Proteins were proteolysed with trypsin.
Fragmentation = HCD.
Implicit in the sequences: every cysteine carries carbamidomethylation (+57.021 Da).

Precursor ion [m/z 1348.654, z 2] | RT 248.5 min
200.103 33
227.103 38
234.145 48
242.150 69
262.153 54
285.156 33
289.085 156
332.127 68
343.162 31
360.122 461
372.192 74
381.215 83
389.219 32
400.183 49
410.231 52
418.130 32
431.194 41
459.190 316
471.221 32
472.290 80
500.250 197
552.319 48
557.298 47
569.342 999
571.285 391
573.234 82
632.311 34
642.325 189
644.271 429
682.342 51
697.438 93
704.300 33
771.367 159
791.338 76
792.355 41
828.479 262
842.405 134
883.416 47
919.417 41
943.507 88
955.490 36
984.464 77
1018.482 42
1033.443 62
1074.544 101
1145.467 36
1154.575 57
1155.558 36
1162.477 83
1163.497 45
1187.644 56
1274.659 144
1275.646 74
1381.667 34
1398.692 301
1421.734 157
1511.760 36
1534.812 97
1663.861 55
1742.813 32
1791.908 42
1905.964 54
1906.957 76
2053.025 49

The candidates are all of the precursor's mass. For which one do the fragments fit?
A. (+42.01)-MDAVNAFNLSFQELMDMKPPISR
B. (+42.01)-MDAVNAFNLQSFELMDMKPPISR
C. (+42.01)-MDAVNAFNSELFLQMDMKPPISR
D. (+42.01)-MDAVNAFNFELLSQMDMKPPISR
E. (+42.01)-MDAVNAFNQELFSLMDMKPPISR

Choose E, (+42.01)-MDAVNAFNQELFSLMDMKPPISR. b and y ions with a match: 18 for A, 18 for B, 16 for C, 16 for D and 23 for E.

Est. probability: 99%
Interpreted peaks: 262.153 is y2, 472.290 is y4, 569.342 is y5, 697.438 is y6, 828.479 is y7, 943.507 is y8, 1074.544 is y9, 1187.644 is y10, 1274.659 is y11, 1421.734 is y12, 1534.812 is y13, 1663.861 is y14, 1791.908 is y15, 1905.964 is y16, 2053.025 is y17, 289.085 is b2, 360.122 is b3, 459.190 is b4, 573.234 is b5, 644.271 is b6, 791.338 is b7, 1033.443 is b9, 1162.477 is b10, 552.319 is y5-NH3, 1145.467 is b10-NH3, 332.127 is a3, 431.194 is a4, 285.156 is int(AVN), 400.183 is int(DAVN), 1906.957 is y16+i